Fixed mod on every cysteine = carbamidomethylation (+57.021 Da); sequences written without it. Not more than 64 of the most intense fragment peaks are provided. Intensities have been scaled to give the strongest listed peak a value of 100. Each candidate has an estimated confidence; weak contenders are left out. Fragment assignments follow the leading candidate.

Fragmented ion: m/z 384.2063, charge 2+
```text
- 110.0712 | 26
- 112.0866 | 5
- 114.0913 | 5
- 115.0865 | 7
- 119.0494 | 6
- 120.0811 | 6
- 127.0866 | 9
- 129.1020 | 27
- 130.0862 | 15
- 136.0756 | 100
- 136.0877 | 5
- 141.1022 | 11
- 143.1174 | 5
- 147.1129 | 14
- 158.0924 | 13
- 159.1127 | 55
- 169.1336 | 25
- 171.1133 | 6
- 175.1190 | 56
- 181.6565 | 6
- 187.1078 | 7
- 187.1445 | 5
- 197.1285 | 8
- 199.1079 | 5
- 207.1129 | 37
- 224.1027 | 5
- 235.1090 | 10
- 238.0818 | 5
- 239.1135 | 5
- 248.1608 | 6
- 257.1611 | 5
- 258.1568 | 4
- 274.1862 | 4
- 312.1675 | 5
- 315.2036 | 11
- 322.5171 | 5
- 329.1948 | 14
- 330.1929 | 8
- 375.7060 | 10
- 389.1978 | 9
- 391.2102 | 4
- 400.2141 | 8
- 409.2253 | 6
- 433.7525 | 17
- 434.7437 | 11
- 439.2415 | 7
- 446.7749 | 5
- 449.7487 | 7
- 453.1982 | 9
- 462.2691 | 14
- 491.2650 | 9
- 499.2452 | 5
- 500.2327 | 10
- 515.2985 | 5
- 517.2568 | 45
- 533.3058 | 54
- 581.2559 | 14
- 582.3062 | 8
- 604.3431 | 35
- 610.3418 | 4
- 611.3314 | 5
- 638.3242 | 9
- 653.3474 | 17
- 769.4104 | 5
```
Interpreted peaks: 112.0866: R-NH3 immonium; 136.0756: Y immonium; 158.0924: y1-NH3; 175.1190: y1; 207.1129: a2; 235.1090: b2; 257.1611: y2-NH3; 274.1862: y2; 462.2691: y4; 515.2985: y5-H2O; 533.3058: y5; 604.3431: y6
Sequence: YAASTVR
Estimated confidence: 0.99
Not ruled out: -
Elemental formula: C33H54N10O11
Monoisotopic mass: 766.3974 Da
Bonds covered: 5 of 6
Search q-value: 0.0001
From protein: Probable conserved integral membrane protein (Rv1216c, O05317)
Position in protein: 133-139
Measured neutral mass: 766.398 Da

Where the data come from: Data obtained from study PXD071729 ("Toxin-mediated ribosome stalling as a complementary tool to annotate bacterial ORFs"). Sampled organism(s): Mycobacterium tuberculosis H37Rv. Proteolytic enzyme: trypsin. Run on Orbitrap Eclipse.